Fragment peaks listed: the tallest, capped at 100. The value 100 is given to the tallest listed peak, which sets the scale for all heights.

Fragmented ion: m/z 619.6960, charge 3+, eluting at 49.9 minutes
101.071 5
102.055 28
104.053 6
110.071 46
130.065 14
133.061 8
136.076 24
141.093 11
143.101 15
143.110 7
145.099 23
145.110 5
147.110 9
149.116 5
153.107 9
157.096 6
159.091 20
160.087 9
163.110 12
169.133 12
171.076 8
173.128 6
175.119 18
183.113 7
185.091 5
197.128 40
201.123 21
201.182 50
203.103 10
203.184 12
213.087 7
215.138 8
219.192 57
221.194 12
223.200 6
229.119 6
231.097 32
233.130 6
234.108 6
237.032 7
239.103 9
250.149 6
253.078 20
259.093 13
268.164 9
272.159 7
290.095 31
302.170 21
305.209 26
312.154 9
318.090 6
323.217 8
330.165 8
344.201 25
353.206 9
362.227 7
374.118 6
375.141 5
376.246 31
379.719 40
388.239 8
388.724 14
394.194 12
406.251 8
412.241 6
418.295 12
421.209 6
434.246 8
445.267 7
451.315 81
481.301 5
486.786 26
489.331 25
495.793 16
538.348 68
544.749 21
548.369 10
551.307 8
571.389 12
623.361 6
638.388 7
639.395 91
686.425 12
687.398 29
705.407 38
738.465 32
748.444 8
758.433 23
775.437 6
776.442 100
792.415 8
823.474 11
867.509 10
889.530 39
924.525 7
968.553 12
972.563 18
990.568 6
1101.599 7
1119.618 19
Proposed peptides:
* (+304.21)-ALESAITEVTSK(+304.21), 99%
Error: -2.9 ppm; Bond coverage: 10 of 11; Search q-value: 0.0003; Neutral mass: 1856.066 Da
Peak labels:
mz,ion
451.315,y1
538.348,y2
639.395,y3
738.465,y4
867.509,y5
968.553,y6
376.246,b1
489.331,b2
705.407,b4
776.442,b5
889.530,b6
990.568,b7
1119.618,b8
687.398,b4-H2O
758.433,b5-H2O
972.563,b7-H2O
1101.599,b8-H2O
748.444,a5
272.159,internal SAI
312.154,internal LES-H2O
330.165,internal LES
102.055,immonium E
305.209,tag ion

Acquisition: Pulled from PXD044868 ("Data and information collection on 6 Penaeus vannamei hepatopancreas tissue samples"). Source species: Penaeus vannamei. Conditions of this sample: material: hepatopancreas; treatment: white spot syndrome virus infection; time: 12 h post infection. The proteins had been digested by trypsin. Instrument | Q Exactive HF.